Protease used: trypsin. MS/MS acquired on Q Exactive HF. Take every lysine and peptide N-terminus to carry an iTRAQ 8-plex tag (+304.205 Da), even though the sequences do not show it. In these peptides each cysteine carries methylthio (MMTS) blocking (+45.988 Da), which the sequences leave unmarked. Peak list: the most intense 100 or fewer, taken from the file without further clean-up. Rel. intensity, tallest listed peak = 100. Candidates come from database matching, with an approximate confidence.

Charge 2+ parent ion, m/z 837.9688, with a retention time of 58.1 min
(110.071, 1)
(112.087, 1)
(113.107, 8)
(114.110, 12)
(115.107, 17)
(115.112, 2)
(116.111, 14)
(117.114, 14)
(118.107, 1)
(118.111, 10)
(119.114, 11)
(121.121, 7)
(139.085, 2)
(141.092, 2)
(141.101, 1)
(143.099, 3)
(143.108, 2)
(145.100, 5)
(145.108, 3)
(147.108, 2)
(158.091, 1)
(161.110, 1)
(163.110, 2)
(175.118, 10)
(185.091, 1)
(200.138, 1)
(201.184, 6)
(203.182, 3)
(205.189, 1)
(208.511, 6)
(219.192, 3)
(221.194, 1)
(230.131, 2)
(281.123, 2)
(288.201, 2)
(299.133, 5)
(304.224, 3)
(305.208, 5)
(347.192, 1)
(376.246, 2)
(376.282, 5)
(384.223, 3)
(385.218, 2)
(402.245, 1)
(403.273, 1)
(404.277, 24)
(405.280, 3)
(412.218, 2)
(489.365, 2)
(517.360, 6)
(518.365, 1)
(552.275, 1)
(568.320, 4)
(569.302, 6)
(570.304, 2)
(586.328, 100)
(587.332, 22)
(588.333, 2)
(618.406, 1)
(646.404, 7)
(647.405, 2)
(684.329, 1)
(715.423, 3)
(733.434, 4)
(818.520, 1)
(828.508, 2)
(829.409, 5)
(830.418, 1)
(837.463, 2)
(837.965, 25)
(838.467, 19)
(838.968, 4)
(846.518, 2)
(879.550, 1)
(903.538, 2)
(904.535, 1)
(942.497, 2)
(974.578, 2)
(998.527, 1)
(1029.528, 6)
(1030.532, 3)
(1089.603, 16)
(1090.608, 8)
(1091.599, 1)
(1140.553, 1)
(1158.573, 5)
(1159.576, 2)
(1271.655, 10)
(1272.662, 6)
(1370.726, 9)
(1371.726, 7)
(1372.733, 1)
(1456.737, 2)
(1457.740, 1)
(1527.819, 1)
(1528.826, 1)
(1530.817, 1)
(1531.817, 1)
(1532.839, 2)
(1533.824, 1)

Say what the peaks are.
y1 at 175.12, y2 at 288.20, y3 at 402.25, y5 at 586.33, y8 at 829.41, y9 at 942.50, y10 at 1029.53, y11 at 1158.57, y12 at 1271.66, b1 at 404.28, b2 at 517.36, b3 at 646.40, b4 at 733.43, b5 at 846.52, b6 at 903.54, b7 at 974.58, b8 at 1089.60, y1-NH3 at 158.09, y3-NH3 at 385.22, y5-H2O at 568.32, y5-NH3 at 569.30, y6-NH3 at 684.33, y11-H2O at 1140.55, b4-H2O at 715.42, b5-H2O at 828.51, a1 at 376.28, a2 at 489.37, a3 at 618.41, a5 at 818.52, prec++ at 837.97, int(PS) at 185.09, int(PSN-H2O) at 281.12, int(PSN) at 299.13, int(PSNI) at 412.22, R-NH3 immonium at 112.09, reporter ion at 113.11, reporter ion at 114.11, reporter ion at 115.11, reporter ion at 115.11, reporter ion at 116.11, reporter ion at 117.11, reporter ion at 118.11, reporter ion at 118.11, reporter ion at 119.11, reporter ion at 121.12, b1 isotope at 405.28, b2 isotope at 518.37, y5-NH3 isotope at 570.30, y5 isotope at 587.33, y5 2nd isotope at 588.33, b3 isotope at 647.41, y8 isotope at 830.42, prec++ isotope at 838.47, prec++ 2nd isotope at 838.97, b6 isotope at 904.54, y10 isotope at 1030.53, b8 isotope at 1090.61, y11 isotope at 1159.58, y12 isotope at 1272.66

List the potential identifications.
VLESLGADPSNIR [0.99]